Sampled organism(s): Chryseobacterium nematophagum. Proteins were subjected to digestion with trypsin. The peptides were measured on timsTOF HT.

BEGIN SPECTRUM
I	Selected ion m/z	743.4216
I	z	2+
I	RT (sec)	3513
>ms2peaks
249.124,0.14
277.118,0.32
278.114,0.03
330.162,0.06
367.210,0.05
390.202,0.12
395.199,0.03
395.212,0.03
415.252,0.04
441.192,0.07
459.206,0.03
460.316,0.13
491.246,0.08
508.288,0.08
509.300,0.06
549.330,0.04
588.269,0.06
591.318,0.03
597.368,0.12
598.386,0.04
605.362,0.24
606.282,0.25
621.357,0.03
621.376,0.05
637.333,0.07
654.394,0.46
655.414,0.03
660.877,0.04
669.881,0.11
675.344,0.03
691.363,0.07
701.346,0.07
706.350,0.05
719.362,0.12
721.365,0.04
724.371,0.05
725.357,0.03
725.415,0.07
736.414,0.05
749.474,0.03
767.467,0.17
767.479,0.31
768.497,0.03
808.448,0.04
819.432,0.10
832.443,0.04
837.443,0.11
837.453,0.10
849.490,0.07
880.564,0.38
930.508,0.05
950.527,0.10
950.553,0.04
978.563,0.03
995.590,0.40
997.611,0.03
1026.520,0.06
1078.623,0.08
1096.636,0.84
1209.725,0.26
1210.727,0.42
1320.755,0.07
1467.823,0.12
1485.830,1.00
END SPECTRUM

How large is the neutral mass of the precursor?
Subtract 1.00728 from the m/z and multiply the result by 2: 1484.829 Da.

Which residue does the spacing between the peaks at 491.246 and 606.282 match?
gap=115.036; residue=aspartate (D); residue mass=115.027

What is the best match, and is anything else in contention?
#1 FEITDLLGHSLIK [0.99]

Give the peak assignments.
a2 249.124; b2 277.118; b3 390.202; int(EITD) 459.206; y4 460.316; b4 491.246; b5-H2O 588.269; y5 597.368; y11++ 605.362; b5 606.282; y6 654.394; y12-H2O++ 660.877; y12++ 669.881; a6 691.363; b6-H2O 701.346; b6 719.362; y7-H2O 749.474; y7 767.479; b7 832.443; y8 880.564; y9-NH3 978.563; y9 995.590; b9 1026.520; y10-H2O 1078.623; y10 1096.636; y11 1209.725; y12-H2O 1320.755; parent 1485.830

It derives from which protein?
T9SS C-terminal target domain-containing protein (D1632_10965, A0A3M7LF37), residues 345 to 357; it is shared, with other genes numbering 1.